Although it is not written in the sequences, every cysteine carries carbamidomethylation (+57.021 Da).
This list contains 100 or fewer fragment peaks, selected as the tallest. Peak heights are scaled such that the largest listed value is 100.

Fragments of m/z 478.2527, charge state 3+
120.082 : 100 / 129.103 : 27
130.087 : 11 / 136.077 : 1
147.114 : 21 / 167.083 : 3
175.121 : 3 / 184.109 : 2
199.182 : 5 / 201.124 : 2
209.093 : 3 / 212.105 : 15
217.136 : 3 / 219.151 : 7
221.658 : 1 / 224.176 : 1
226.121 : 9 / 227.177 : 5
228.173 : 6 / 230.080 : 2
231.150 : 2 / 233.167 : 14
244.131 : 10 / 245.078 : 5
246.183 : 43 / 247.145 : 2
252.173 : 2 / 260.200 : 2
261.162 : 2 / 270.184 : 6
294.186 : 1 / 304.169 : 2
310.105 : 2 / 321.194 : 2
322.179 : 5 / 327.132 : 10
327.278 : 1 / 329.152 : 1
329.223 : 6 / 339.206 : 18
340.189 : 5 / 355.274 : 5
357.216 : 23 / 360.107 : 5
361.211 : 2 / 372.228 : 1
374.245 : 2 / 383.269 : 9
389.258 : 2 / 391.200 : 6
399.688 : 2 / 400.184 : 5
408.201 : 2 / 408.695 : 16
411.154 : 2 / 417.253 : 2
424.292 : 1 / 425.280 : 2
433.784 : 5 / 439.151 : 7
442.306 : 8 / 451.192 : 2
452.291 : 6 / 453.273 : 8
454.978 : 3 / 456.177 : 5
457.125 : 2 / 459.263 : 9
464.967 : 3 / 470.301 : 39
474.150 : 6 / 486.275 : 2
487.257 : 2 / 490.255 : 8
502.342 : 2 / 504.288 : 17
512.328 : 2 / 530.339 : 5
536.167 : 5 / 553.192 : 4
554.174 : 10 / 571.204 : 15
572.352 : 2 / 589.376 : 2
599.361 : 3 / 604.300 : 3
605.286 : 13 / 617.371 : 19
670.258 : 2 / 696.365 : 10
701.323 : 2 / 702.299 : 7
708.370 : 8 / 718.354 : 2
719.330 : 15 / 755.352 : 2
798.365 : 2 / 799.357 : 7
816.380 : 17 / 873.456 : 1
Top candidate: DKIIFPNDEN[Deamidated]VK (99%)
PTMs: deamidation on N10
Molecular formula: C64H101N15O22
Calculated mass: 1431.7246 Da
Error: +8.2 ppm
Matched intensity: 75%
Protein match: Protein ABHD12B (ABHD12B, Q7Z5M8)
Species: Homo sapiens
Stretches of unproven order: D1-K2
Assigned peaks:
  120.082 imm(F)
  129.103 y1-H2O
  130.087 y1-NH3
  147.114 y1
  184.109 int(PN-CO)
  199.182 int(II-CO)
  212.105 int(PN)
  226.121 b2-H2O
  227.177 int(II)
  228.173 y2-H2O
  230.080 int(ND)
  233.167 int(IF-CO)
  244.131 b2
  245.078 int(DE)
  246.183 y2
  261.162 int(IF)
  327.132 int(PND)
  329.223 a3
  339.206 b3-H2O
  340.189 b3-NH3
  355.274 int(KII)
  357.216 b3
  360.107 int(DEN[Deamidated])
  361.211 y3
  374.245 int(IIF)
  399.688 y7-H2O²⁺
  400.184 y7-NH3²⁺
  408.695 y7²⁺
  442.306 a4
  452.291 b4-H2O
  453.273 b4-NH3
  456.177 int(PNDE)
  470.301 b4
  474.150 int(NDEN[Deamidated])
  490.255 y4
  502.342 int(KIIF)
  571.204 int(PNDEN[Deamidated])
  589.376 a5
  599.361 b5-H2O
  605.286 y5
  617.371 b5
  702.299 y6-NH3
  719.330 y6
  798.365 y7-H2O
  799.357 y7-NH3
  816.380 y7

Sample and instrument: The material is from Homo sapiens. The proteins were cleaved with trypsin. For these spectra the fragmentation method was HCD.